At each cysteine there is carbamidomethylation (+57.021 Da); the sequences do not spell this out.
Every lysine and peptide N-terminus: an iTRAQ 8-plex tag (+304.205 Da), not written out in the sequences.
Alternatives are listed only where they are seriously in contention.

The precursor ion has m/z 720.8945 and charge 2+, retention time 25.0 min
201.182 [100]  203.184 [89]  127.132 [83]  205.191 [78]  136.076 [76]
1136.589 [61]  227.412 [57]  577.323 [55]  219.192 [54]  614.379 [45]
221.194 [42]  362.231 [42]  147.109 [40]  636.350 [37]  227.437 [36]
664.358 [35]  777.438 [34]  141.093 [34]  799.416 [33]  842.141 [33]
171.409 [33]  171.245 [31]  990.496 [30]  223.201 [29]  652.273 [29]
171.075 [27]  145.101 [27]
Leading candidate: GTNSYYK [near certain]
Modifications: only the fixed ones
Molecular formula: C51[13C]14H101N15[15N]2O19
Calculated monoisotopic mass: 1439.7870 Da
Precursor mass error: -8.7 ppm
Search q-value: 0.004
Order taken from the database: T2-N3
Labelled peaks: 614.38 y2, 777.44 y3, 362.23 b1, 577.32 b3, 664.36 b4, 990.50 b6, 136.08 Imm-Y

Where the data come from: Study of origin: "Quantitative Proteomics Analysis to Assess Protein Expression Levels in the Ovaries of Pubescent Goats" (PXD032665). Material from Capra hircus was analysed. Experimental condition: strain: Anhui white goat; material: ovary; itraq mix: prepubertal and pubertal ovaries. Proteins were cut into peptides with trypsin. Recorded on Q Exactive HF.